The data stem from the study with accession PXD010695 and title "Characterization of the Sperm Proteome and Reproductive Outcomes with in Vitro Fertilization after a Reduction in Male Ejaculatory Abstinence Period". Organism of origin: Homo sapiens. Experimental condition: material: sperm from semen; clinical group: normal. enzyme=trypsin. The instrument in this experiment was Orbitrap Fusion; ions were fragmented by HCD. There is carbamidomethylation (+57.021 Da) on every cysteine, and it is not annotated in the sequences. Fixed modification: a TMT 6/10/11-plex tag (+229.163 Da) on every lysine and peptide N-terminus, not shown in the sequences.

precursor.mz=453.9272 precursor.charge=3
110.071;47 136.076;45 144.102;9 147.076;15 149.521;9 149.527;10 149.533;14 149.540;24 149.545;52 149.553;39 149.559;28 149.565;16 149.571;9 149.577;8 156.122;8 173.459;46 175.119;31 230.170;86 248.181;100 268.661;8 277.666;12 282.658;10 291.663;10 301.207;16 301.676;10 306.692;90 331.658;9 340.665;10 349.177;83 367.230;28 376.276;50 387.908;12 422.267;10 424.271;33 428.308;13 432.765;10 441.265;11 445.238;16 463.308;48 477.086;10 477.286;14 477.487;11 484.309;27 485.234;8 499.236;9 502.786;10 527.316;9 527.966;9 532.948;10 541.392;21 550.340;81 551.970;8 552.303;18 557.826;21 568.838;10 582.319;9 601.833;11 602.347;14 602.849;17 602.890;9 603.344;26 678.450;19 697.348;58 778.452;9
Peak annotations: y1 376.276, y2 463.308, y3 550.340, y5 778.452, b1 367.230, b3 582.319, b3^2+ 291.663, b4 697.348, b4^2+ 349.177, b3-H2O^2+ 282.658, b4-NH3^2+ 340.665, Imm-H 110.071, whole tag 230.170
Interpretation: HSQDLSSK (confident)
PTMs: only the fixed ones
Elemental formula: C52[13C]8H100N14[15N]2O19
Theoretical neutral mass: 1358.7560 Da
Mass error: +2.8 ppm
Cleavages seen: 6 of 7
Protein match: E3 ubiquitin-protein ligase RNF213 (RNF213, Q63HN8)
Protein's organism: Homo sapiens